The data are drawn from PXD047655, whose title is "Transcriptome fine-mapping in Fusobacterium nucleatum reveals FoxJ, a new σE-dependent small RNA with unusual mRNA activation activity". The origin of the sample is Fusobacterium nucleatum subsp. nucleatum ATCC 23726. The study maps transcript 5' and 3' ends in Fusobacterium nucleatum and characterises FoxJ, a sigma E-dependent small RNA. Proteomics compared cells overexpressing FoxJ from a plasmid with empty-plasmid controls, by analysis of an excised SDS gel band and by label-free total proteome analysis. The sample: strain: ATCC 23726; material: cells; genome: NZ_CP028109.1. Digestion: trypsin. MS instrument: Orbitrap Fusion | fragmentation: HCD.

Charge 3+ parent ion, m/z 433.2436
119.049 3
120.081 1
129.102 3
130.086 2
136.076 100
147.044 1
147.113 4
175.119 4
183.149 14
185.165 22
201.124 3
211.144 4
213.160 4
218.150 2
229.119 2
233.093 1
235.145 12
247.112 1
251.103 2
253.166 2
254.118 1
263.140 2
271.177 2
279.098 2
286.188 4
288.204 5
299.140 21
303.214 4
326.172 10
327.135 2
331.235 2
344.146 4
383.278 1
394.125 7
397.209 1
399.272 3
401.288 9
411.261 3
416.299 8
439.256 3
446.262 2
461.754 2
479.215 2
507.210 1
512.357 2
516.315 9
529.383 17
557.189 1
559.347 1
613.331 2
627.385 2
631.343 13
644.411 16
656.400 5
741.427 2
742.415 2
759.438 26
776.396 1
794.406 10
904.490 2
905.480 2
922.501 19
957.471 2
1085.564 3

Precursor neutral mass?
The m/z less the proton mass (1.00728), all multiplied by 3, is 1296.709 Da.

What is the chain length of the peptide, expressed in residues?
Number of residues: 10.

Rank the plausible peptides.
IVYYDDILRK
Assignment confidence: 0.99

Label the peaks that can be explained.
mz,ion
147.113,y1+ +K
303.214,y2+ +R
416.299,y3+ +L
529.383,y4+ +I
644.411,y5+ +D
759.438,y6+ +D
922.501,y7+ +Y
461.754,y7++
1085.564,y8+ +Y
213.160,b2+ +IV
129.102,y1-H2O+
130.086,y1-NH3+
286.188,y2-NH3+
399.272,y3-NH3+
512.357,y4-NH3+
627.385,y5-NH3+
741.427,y6-H2O+
742.415,y6-NH3+
904.490,y7-H2O+
905.480,y7-NH3+
185.165,a2+
201.124,int(DI-CO)
229.119,int(DI)
235.145,int(VY-CO)
251.103,int(YD-CO)
263.140,int(VY)
279.098,int(YD)
299.140,int(YY-CO)
327.135,int(YY)
344.146,int(DDI)
383.278,int(ILR)
394.125,int(YDD)
507.210,int(YDDI)
557.189,int(YYDD)
136.076,immonium Y

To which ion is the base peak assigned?
m/z 136.076 = immonium Y; the immonium ion of tyrosine.